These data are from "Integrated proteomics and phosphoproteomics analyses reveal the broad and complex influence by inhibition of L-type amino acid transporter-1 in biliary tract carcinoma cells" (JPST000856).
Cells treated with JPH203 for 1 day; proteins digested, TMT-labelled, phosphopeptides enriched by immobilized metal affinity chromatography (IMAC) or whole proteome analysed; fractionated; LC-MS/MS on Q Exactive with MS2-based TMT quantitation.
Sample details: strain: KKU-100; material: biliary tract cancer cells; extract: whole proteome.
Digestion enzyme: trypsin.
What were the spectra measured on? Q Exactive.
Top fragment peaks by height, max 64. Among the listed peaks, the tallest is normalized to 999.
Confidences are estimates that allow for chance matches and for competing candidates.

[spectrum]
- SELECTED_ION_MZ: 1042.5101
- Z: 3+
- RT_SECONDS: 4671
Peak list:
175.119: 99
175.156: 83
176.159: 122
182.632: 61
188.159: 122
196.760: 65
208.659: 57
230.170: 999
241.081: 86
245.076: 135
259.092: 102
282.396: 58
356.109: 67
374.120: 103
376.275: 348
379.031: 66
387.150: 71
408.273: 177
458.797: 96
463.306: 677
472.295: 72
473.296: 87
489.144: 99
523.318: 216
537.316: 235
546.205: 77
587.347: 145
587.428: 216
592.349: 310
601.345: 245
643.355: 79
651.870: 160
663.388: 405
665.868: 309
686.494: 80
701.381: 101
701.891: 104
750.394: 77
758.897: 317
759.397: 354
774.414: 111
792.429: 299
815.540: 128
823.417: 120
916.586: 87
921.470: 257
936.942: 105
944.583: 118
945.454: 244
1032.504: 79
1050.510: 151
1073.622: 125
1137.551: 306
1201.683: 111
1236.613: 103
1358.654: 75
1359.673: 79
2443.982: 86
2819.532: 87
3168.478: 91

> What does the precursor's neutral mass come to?
3124.508 Da, obtained as 3 × (m/z − 1.00728).

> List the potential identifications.
[+229.1629]-K[+229.1629]VEEEQEADEEDVSEEEAESK[+229.1629]
Confidence in the match: firm, 99%

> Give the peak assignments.
376.275 (y1), 463.306 (y2), 592.349 (y3), 663.388 (y4), 792.429 (y5), 921.470 (y6), 1050.510 (y7), 1137.551 (y8), 1236.613 (y9), 587.428 (b1), 686.494 (b2), 815.540 (b3), 408.273 (b3++), 944.583 (b4), 1073.622 (b5), 537.316 (b5++), 1201.683 (b6), 601.345 (b6++), 665.868 (b7++), 701.381 (b8++), 758.897 (b9++), 823.417 (b10++), 945.454 (b12++), 774.414 (y5-H2O), 1032.504 (y7-H2O), 936.942 (b12-NH3++), 916.586 (a4), 241.081 (int EE-H2O), 245.076 (int DE), 259.092 (int EE), 356.109 (int DEE-H2O), 374.120 (int DEE), 387.150 (int EEQ), 489.144 (int DEED), 230.170 (intact tag), 759.397 (b9++ M+1)

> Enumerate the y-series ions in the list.
y1, y2, y3, y4, y5, y6, y7, y8 and y9.